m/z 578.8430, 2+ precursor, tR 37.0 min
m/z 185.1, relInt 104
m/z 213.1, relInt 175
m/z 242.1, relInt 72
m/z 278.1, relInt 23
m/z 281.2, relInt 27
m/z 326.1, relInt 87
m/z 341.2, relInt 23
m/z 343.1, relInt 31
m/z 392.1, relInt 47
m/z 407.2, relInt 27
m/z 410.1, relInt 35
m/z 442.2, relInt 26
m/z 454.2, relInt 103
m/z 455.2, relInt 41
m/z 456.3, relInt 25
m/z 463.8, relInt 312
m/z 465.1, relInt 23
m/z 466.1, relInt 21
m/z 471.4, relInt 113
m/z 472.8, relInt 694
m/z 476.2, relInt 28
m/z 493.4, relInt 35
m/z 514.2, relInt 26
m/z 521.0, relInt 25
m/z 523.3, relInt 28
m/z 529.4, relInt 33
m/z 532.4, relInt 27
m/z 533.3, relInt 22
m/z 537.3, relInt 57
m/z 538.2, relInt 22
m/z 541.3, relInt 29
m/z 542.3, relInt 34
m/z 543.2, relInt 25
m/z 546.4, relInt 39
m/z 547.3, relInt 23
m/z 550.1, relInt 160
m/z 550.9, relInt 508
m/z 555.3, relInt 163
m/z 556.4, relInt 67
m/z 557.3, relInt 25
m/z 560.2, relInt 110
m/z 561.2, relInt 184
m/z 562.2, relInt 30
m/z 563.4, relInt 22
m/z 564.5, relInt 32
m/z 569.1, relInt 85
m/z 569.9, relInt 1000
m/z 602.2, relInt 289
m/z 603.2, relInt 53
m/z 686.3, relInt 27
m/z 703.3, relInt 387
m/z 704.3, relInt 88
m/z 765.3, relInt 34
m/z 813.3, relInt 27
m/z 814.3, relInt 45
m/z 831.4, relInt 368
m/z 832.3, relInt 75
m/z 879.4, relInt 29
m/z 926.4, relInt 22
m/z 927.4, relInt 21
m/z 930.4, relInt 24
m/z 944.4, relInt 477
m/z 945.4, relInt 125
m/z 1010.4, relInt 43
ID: VIIQTPINMK
Est. probability: 0.99
Chemical formula: C52H93N13O14S; Calculated mass: 1155.6686 Da; Mass error: +2.5 ppm; Intensity explained: 71%; Bonds covered: 7 of 9; Measured neutral mass: 1155.671 Da; Order not shown by the fragments: V1-I2, P6-I7
Annotated peaks: a2 (185.1) | b2 (213.1) | y2 (278.1) | b3 (326.1) | y3 (392.1) | b4 (454.2) | b4 M+1 (455.2) | y8-H2O++ (463.8) | y8++ (472.8) | b5-H2O (537.3) | b5 (555.3) | b5 M+1 (556.4) | prec-H2O++ (569.9) | y5 (602.2) | y5 M+1 (603.2) | y6-NH3 (686.3) | y6 (703.3) | y6 M+1 (704.3) | b7 (765.3) | y7-H2O (813.3) | y7-NH3 (814.3) | y7 (831.4) | y7 M+1 (832.3) | b8 (879.4) | y8-H2O (926.4) | y8 (944.4) | y8 M+1 (945.4) | b9 (1010.4)

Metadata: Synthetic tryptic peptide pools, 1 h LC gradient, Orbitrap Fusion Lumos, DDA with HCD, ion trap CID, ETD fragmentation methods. The sample: run type: standard; material: synthetic tryptic peptide pool. MS/MS fragmentation: CID. Expect fragment mass errors of up to 0.5 m/z. Source: synthetic peptides.